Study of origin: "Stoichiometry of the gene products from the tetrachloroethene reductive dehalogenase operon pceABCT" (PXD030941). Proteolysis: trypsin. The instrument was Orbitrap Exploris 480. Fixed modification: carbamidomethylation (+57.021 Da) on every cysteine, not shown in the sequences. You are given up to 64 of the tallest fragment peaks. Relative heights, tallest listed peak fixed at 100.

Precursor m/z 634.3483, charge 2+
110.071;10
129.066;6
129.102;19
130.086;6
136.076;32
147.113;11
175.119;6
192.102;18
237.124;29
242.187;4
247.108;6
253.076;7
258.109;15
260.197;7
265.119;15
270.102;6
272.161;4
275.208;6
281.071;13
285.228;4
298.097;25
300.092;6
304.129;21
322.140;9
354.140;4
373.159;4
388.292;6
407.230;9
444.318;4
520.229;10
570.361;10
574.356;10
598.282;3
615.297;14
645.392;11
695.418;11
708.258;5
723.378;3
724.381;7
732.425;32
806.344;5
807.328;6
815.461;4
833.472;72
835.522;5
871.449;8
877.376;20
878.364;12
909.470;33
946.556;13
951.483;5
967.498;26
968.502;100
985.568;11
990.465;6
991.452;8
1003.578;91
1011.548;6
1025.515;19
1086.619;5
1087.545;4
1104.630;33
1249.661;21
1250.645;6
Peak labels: y1 at 147.113, y2 at 275.208, y3 at 388.292, y5 at 574.356, y6 at 645.392, y7 at 732.425, y8 at 833.472, y9 at 946.556, y10 at 1003.578, y11 at 1104.630, b2 at 265.119, b3 at 322.140, y1-H2O at 129.102, y1-NH3 at 130.086, y8-H2O at 815.461, y10-H2O at 985.568, y11-H2O at 1086.619, b2-H2O at 247.108, b3-H2O at 304.129, a2 at 237.124, int(AG) at 129.066, int(LK) at 242.187, int(AGE) at 258.109, int(TGL) at 272.161, immonium Y at 136.076
Peptide call: YTGLTSAGELKK [99%]
Modified residues: none
Elemental formula: C56H94N14O19
Theoretical neutral mass: 1266.6820 Da
Error: +0.1 ppm
Explained intensity: 50%
Backbone bonds with an ion: 10 of 11
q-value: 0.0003
Neutral mass: 1266.682 Da
Residues the ladder does not order: G8-E9